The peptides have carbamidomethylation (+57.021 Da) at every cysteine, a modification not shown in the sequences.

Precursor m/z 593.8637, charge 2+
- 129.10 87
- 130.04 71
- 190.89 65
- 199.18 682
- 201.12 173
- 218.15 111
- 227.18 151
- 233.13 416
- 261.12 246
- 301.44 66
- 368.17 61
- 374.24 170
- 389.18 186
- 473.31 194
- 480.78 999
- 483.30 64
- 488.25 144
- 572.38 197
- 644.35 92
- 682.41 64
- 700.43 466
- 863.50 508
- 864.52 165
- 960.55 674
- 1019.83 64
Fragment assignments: [(129.10, "y(1)-H2O"), (199.18, "a(2)"), (201.12, "y(2)-NH3"), (218.15, "y(2)"), (227.18, "b(2)"), (233.13, "int(PY-CO)"), (261.12, "int(PY)"), (374.24, "y(4)"), (389.18, "int(PYQ)"), (473.31, "y(5)"), (480.78, "y(9)^2"), (488.25, "int(PYQV)"), (572.38, "y(6)"), (644.35, "int(PYQVVG)"), (700.43, "y(7)"), (863.50, "y(8)"), (960.55, "y(9)")]
Best candidate: LLPYQVVGVAK
Certainty: very strong, 99%
Other possibilities: none
PTMs: none; Molecular formula: C57H95N13O14; Bonds covered: 7 of 10; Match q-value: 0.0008; Neutral mass: 1185.713 Da; Order not shown by the fragments: G8-V9, A10-K11

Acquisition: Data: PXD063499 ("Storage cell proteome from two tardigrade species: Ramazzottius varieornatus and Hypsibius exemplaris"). Organisms in this study: Ramazzottius varieornatus and Hypsibius exemplaris. Sample details: material: storage cells; treatment: starved 48 h. Cleaved with trypsin. Tandem mass spectra were obtained on Orbitrap Exploris 480 by means of HCD fragmentation.